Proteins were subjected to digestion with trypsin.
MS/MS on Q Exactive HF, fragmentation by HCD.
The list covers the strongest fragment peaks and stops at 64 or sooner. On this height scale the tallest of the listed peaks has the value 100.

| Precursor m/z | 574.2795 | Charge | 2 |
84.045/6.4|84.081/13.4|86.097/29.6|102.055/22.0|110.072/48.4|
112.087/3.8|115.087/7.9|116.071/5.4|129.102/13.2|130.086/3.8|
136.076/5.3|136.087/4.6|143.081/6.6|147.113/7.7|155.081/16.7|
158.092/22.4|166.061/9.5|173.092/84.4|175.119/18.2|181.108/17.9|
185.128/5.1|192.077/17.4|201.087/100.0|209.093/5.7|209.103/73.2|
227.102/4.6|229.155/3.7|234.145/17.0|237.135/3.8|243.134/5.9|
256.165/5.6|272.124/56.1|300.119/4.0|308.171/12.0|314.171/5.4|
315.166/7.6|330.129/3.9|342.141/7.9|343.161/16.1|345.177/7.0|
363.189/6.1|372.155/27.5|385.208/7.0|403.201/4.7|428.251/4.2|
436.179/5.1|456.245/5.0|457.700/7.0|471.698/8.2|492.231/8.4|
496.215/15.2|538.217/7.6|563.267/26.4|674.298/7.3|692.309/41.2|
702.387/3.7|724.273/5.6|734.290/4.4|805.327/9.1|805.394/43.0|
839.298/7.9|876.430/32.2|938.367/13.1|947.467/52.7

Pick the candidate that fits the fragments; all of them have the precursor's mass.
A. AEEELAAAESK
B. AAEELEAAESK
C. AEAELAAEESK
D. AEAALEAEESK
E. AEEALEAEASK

AEAALEAEESK, labeled D. Matched b and y ion counts: 6 for A, 6 for B, 9 for C, 14 for D and 5 for E.

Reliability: secure
Matched peaks: 84.045 immonium E-H2O; 84.081 immonium K-NH3; 86.097 immonium L/I; 102.055 immonium E; 115.087 internal-AA-CO; 129.102 y1-H2O; 130.086 y1-NH3; 143.081 internal-AA; 147.113 y1; 173.092 a2; 185.128 internal-AL; 201.087 b2; 234.145 y2; 243.134 internal-LE; 256.165 internal-AAL; 272.124 b3; 314.171 internal-ALE; 315.166 a4; 330.129 internal-EAE; 343.161 b4; 345.177 y3-H2O; 363.189 y3; 385.208 internal-EAAL; 403.201 y7 2+; 428.251 a5; 456.245 b5; 492.231 y4; 563.267 y5; 674.298 y6-H2O; 692.309 y6; 805.394 y7; 876.430 y8; 947.467 y9